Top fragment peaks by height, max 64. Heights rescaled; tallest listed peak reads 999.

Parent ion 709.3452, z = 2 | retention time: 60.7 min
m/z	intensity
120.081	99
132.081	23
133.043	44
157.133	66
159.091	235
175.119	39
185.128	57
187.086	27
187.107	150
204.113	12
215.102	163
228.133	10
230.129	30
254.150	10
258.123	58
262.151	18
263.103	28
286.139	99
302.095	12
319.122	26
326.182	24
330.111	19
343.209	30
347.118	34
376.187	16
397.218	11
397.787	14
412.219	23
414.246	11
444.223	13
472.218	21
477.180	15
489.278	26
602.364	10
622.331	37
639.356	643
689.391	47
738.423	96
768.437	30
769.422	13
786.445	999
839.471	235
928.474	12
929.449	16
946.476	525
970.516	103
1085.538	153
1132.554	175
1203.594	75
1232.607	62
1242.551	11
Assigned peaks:
| m/z | ion |
|---|---|
| 175.12 | y1 +R |
| 262.15 | y2 +S |
| 489.28 | y4 +NI |
| 602.36 | y5 +L |
| 689.39 | y6 +S |
| 786.45 | y7 +P |
| 946.48 | y8 +C[+57.0215] |
| 1132.55 | y9 +W |
| 1203.59 | y10 +A |
| 215.10 | b2 +DV |
| 286.14 | b3 +A |
| 472.22 | b4 +W |
| 768.44 | y7-H2O |
| 769.42 | y7-NH3 |
| 928.47 | y8-H2O |
| 929.45 | y8-NH3 |
| 187.11 | a2 |
| 444.22 | a4 |
| 228.13 | int. LN |
| 230.13 | int. AW-CO |
| 258.12 | int. AW |
| 319.12 | int. WC[+57.0215]-CO |
| 347.12 | int. WC[+57.0215] |
| 412.22 | int. PSLN |
| 133.04 | imm(C(cam)) |
| 159.09 | imm(W) |
Best hit: DVAWC[+57.0215]PSLNISR - secure, 99%
Theoretical neutral mass: 1416.6820 Da
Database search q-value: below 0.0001
Measured neutral mass: 1416.676 Da
Stretches of unproven order: D1-V2, N9-I10
Probable co-eluting peptide: ALFDMTVPQAPAR [z=2] - b2 185.13, y3 343.21, y4 414.25, y6 639.36, y7 738.42, y8 839.47, y9 970.52, y10 1085.54, y11 1232.61

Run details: Sample source (organism): Schistosoma mansoni. The sample: material: esophageal fragment of adult worm; time: adult, 45 days after mouse infection. Digested with trypsin. The experiment used Q Exactive HF as its mass spectrometer.